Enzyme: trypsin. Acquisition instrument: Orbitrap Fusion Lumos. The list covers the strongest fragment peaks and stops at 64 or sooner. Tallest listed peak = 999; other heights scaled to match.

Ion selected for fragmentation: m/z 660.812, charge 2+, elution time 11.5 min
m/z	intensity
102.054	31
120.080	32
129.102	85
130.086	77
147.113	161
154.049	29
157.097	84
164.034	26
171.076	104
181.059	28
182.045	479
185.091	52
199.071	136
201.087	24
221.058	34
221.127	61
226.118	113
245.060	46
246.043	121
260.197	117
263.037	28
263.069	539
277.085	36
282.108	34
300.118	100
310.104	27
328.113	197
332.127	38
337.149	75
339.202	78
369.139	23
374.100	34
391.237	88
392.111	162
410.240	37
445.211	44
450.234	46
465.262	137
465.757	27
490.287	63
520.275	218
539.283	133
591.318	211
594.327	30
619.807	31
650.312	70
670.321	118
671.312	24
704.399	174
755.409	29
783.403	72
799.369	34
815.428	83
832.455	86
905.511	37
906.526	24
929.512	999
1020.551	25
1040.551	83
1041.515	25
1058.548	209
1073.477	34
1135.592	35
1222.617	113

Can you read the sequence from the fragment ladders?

From precursor m/z 660.812 and charge 2+, the neutral mass comes to 1319.609 Da.

The y series is read from the C-terminus and starts from water plus a proton (19.018):
y1 147.113: +128.095 = K
y2 260.197: +113.084 = L/I
y3 391.237: +131.040 = M
y4 520.275: +129.038 = E
y5 591.318: +71.043 = A
y6 704.399: +113.081 = L/I
y7 832.455: +128.056 = Q
y8 929.512: +97.057 = P
y9 1058.548: +129.036 = E
The last y ion falls 262.07 short of MH+, which corresponds to a gap (could be D + M(+15.99), or M + M, in either order)

b ladder from the N-terminus, baseline proton = 1.007:
b2 263.069: +262.062 = a gap (could be D + M(+15.99), or M + M, in either order)
b3 392.111: +129.042 = E

That gives <gap 262.062>EPQLAEMLK; these steps do not settle the rest. Read L as L or I.

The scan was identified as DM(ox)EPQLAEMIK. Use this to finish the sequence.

262.062 = DM(ox) (calculated 262.062)
Peptide mass: 1319.610 Da (calculated).

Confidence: 99%
Labelled peaks:
102.054,immonium E
129.102,y(1)-H2O
130.086,y(1)-NH3
147.113,y(1)
199.071,b(2)-CH4SO
201.087,internal AE
226.118,internal PQ
245.060,b(2)-H2O
260.197,y(2)
263.069,b(2)
277.085,internal M(ox)E
328.113,b(3)-CH4SO
332.127,internal AEM
339.202,internal PQL
374.100,b(3)-H2O
391.237,y(3)
392.111,b(3)
410.240,internal PQLA
445.211,internal LAEM
465.262,y(8)(2+)
520.275,y(4)
539.283,internal PQLAE
591.318,y(5)
670.321,internal PQLAEM
704.399,y(6)
815.428,y(7)-NH3
832.455,y(7)
929.512,y(8)
1040.551,y(9)-H2O
1041.515,y(9)-NH3
1058.548,y(9)